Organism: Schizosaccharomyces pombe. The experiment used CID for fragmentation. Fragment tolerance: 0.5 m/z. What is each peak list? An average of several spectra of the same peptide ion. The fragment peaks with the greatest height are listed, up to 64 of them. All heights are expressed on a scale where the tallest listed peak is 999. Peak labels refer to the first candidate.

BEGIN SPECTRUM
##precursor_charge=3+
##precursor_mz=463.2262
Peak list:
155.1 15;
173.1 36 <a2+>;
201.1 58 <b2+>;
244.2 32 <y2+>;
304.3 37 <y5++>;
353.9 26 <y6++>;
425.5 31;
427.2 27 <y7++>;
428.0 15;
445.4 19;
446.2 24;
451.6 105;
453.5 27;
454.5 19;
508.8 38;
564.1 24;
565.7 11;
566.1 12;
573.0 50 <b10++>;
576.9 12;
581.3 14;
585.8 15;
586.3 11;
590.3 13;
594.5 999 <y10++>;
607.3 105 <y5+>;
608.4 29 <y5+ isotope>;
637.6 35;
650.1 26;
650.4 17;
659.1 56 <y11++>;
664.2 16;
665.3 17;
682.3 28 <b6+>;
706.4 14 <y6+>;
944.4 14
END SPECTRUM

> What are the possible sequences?
#1 AEGNYFVPHEPK (0.99)

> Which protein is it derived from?
Large ribosomal subunit protein uL30B (rpl702, P25457), residues 78 to 89.

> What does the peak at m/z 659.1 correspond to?
The ion observed at m/z 659.1 is y11++. It represents the last 11 residues (EGNYFVPHEPK), charge 2+.

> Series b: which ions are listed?
b2, b6 and b10.